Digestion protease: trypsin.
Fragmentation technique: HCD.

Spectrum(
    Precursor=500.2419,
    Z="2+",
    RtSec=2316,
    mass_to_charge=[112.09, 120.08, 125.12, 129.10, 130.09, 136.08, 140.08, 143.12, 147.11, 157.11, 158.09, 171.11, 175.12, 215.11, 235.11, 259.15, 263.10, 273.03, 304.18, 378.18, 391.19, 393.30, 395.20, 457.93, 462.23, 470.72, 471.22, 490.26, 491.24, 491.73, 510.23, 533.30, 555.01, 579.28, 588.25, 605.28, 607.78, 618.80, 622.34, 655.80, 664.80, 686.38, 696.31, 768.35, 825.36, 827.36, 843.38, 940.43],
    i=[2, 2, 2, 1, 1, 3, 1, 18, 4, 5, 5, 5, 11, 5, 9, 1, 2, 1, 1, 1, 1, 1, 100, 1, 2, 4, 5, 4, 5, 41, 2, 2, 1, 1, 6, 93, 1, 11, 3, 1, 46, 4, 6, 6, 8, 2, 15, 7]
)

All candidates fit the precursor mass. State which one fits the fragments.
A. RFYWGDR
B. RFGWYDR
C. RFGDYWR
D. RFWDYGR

Select D (RFWDYGR). Matched b and y ion counts: 5 for A, 5 for B, 5 for C and 10 for D.

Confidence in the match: 99%
Peak annotations: 175.12: y1 +R, 395.20: y3 +YG, 510.23: y4 +D, 696.31: y5 +W, 843.38: y6 +F, 304.18: b2 +RF, 490.26: b3 +W, 605.28: b4 +D, 768.35: b5 +Y, 825.36: b6 +G, 157.11: y1-H2O, 158.09: y1-NH3, 215.11: y2-NH3, 378.18: y3-NH3, 588.25: b4-NH3, 491.24: p-H2O^2+, 491.73: p-NH3^2+, 112.09: R-NH3 immonium, 120.08: F immonium, 136.08: Y immonium